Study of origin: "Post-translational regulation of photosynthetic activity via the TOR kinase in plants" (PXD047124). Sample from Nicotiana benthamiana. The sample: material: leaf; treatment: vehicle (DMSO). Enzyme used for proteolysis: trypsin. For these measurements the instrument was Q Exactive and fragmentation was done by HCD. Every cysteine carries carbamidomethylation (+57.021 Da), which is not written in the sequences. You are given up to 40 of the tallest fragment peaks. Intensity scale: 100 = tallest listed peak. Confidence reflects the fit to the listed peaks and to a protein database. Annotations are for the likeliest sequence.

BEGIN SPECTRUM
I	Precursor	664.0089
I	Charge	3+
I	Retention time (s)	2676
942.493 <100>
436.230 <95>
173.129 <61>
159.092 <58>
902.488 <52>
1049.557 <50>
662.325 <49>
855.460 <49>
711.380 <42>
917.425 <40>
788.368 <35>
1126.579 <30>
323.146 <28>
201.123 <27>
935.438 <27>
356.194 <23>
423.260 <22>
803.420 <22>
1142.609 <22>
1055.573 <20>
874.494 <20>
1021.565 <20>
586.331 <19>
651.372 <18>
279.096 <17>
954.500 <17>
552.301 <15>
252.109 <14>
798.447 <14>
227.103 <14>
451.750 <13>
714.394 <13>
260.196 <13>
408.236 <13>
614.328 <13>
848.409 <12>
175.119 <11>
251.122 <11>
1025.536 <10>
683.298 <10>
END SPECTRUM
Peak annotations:
m/z 159.092: immonium W
m/z 173.129: SI-CO internal
m/z 201.123: SI internal
m/z 227.103: PE internal
m/z 252.109: b2
m/z 260.196: y2
m/z 323.146: b3
m/z 408.236: a4
m/z 423.260: y3
m/z 436.230: b4
m/z 552.301: y4
m/z 651.372: y5
m/z 662.325: b6
m/z 848.409: b7
m/z 855.460: y7
m/z 917.425: b8-H2O
m/z 935.438: b8
m/z 942.493: y8
m/z 1055.573: y9
m/z 1142.609: y10
Shortlist:
#1 HNAIPEWSISGFVEYIK	confident
Mods: none | Precursor mass error: +2.6 ppm | Share of listed intensity explained: 61% | Backbone bonds with an ion: 12 of 16 | Observed mass: 1989.005 Da | Order not shown by the fragments: H1-N2, P5-E6, G11-F12, I16-K17